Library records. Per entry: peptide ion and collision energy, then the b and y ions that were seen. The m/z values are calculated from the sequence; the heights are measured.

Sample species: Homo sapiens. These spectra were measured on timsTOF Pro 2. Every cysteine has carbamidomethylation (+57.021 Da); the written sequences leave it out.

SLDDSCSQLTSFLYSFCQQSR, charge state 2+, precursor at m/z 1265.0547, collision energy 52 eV
912.399	999 y7;
893.331	708 b8;
518.209	418 b5;
1107.462	328 b10;
1335.615	299 y10;
1006.415	287 b9;
1188.547	287 y9;
825.367	274 y6;
678.240	242 b6;
678.299	242 y5;
1454.647	233 b13;
1194.494	217 b11;
518.268	197 y4;
1075.463	188 y8;
1422.647	168 y11;
765.272	111 b7;
1523.695	106 y12;
1636.779	41 y13

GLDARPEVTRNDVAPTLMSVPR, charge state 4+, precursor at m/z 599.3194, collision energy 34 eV
589.313	999 y5;
747.887	597 b14++;
846.937	421 b16++;
838.442	256 b8;
712.368	251 b13++;
458.272	247 y4;
702.397	237 y6;
903.479	235 b17++;
900.497	232 y8;
286.140	205 b3;
1012.515	197 b19++;
272.172	188 y2;
357.177	174 b4;
939.489	166 b9;
605.320	155 b11++;
371.240	147 y3;
662.834	138 b12++;
513.278	134 b5;
778.914	122 y14++;
739.373	94 b7;
803.444	88 y7

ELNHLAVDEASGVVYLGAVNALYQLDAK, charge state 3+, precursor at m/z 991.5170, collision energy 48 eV
717.865	999 b14++;
618.796	830 b12++;
850.467	664 y7;
921.504	606 y8;
769.914	549 y14++;
1035.547	544 y9;
737.383	535 y6;
819.448	513 y15++;
511.251	500 b9++;
1026.523	500 b20++;
668.331	486 b13++;
590.286	468 b11++;
919.968	464 b18++;
855.938	459 b16++;
1538.821	437 y14;
494.236	406 b4;
574.320	401 y5;
1134.615	348 y10;
1262.674	326 y12;
446.261	299 y4;
1434.722	285 b14;
799.396	281 b15++;
884.449	281 b17++;
777.425	268 b7;
678.357	250 b6;
941.009	245 y18++;
607.320	210 b5;
892.452	201 b8;
1062.042	196 b21++;
1118.584	196 b22++;
1335.654	165 b13;
1205.652	120 y11;
1021.495	40 b9;
1236.585	40 b12

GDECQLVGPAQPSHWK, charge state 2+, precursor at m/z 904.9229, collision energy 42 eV
703.272	999 b6;
654.336	860 y5;
470.251	807 y3;
950.484	707 y8;
782.394	638 y6;
462.129	607 b4;
1027.451	530 b10;
590.188	515 b5;
802.340	515 b7;
853.432	507 y7;
1007.506	476 y9;
1155.510	438 b11;
1106.574	407 y10;
1219.658	369 y11;
859.361	246 b8

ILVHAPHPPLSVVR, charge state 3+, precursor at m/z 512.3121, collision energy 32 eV
534.340	999 b5;
605.346	862 y11++;
384.242	628 y7++;
670.425	579 y6;
463.303	573 b4;
452.772	540 y8++;
573.372	437 y5;
767.477	404 y7;
460.288	388 y4;
768.452	284 b7;
1001.589	158 y9

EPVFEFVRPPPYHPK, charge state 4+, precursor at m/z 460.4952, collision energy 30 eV
244.166	999 y2;
683.867	751 y11++;
381.224	641 y3;
326.171	492 b3;
496.277	442 y8++;
835.446	442 y7;
619.346	393 y10++;
641.341	378 y5;
738.393	259 y6;
1090.616	234 y9;
544.288	184 y4

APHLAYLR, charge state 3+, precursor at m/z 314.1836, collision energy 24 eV
635.388	999 y5;
522.303	278 y4;
386.727	214 y6++;
772.446	190 y6;
451.266	172 y3;
435.253	91 y7++;
419.240	60 b4;
288.203	58 y2;
306.156	54 b3;
490.277	50 b5;
653.341	42 b6

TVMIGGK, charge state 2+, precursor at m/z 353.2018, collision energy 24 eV
505.280	999 y5;
604.349	511 y6;
204.134	436 y2;
374.240	384 y4;
261.156	227 y3

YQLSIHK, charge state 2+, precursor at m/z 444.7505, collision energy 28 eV
597.372	999 y5;
397.256	676 y3;
484.288	469 y4;
284.172	452 y2;
725.430	452 y6;
742.388	292 b6;
292.129	254 b2;
492.245	196 b4;
405.213	163 b3